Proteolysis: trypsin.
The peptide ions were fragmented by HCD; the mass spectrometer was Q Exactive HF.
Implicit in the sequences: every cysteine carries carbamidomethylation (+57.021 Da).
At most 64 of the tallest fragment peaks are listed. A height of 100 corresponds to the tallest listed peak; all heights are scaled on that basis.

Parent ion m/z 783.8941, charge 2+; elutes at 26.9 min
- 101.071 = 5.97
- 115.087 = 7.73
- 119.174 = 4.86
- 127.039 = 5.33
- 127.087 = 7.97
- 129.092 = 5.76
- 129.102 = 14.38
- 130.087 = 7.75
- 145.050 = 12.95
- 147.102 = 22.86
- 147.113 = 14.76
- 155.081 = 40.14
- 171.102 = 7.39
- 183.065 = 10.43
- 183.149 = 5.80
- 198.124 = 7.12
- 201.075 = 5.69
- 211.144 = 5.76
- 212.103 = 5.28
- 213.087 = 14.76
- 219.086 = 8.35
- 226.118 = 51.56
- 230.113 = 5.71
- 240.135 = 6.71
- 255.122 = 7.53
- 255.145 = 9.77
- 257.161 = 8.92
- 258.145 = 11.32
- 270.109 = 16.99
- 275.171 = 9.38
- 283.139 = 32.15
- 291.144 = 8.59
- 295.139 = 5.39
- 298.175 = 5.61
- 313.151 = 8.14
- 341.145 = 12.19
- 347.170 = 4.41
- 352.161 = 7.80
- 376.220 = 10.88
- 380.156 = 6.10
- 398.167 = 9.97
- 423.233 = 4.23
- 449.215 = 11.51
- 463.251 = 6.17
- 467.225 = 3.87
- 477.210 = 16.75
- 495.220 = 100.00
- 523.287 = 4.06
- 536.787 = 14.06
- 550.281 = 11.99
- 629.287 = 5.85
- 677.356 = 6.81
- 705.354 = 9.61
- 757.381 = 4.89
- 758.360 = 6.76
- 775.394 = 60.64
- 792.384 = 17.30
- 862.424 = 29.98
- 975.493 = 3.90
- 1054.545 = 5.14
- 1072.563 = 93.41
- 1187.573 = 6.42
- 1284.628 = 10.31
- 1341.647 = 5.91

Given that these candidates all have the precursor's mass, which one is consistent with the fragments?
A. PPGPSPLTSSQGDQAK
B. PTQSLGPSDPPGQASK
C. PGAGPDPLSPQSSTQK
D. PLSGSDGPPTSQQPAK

C
b and y ions matched: 1 for A, 1 for B, 18 for C and 3 for D.

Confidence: 99%
Assignments:
y1: 147.113
y2: 275.171
y3: 376.220
y4: 463.251
y5: 550.281
y7: 775.394
y8: 862.424
y10: 1072.563
y10²⁺: 536.787
y11: 1187.573
y12: 1284.628
y13: 1341.647
b2: 155.081
b3: 226.118
b4: 283.139
b6: 495.220
b8: 705.354
b9: 792.384
y1-H2O: 129.102
y1-NH3: 130.087
y2-H2O: 257.161
y2-NH3: 258.145
y7-H2O: 757.381
y7-NH3: 758.360
y10-H2O: 1054.545
b6-H2O: 477.210
a2: 127.087
a3: 198.124
a4: 255.145
a6: 467.225
a8: 677.356
int(PL-CO): 183.149
int(PL): 211.144
int(TQ-H2O): 212.103
int(PD): 213.087
int(TQ): 230.113
int(GPD): 270.109
int(SPQ-H2O): 295.139
int(PLS): 298.175
int(SPQ): 313.151
int(AGPD): 341.145
int(PLSPQ): 523.287
int(PQSSTQ): 629.287
imm(Q): 101.071